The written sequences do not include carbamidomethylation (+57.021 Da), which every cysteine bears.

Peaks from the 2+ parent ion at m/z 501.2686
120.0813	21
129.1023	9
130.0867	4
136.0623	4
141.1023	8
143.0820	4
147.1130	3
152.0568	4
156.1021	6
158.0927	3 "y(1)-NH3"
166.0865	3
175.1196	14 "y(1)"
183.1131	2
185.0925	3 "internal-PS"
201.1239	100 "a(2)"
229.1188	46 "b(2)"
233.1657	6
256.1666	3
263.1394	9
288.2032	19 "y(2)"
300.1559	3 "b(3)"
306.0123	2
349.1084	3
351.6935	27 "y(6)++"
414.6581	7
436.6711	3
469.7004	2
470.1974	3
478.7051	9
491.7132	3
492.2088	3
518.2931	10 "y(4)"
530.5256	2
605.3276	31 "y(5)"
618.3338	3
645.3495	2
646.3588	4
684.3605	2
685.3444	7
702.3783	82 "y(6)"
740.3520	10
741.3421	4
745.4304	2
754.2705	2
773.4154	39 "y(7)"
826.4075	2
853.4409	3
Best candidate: DIAPSTELR
Conf.: confident
Modifications: none; Elemental formula: C42H72N12O16; Precursor mass error: +3.7 ppm; Explained intensity: 70%; Protein: Uroporphyrin-III C-methyltransferase (BruAb2_0745, Q577N7); Residues: 44-52; Species: Brucella abortus; Precursor neutral mass: 1000.523 Da; Stretches of unproven order: D1-I2, T6-E7

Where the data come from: Species sampled: Brucella abortus. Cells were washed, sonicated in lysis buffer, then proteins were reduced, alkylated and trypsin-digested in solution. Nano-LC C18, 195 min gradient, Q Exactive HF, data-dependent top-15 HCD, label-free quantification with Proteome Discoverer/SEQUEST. The sample: strain: 104-M; material: cells. The digesting enzyme was trypsin.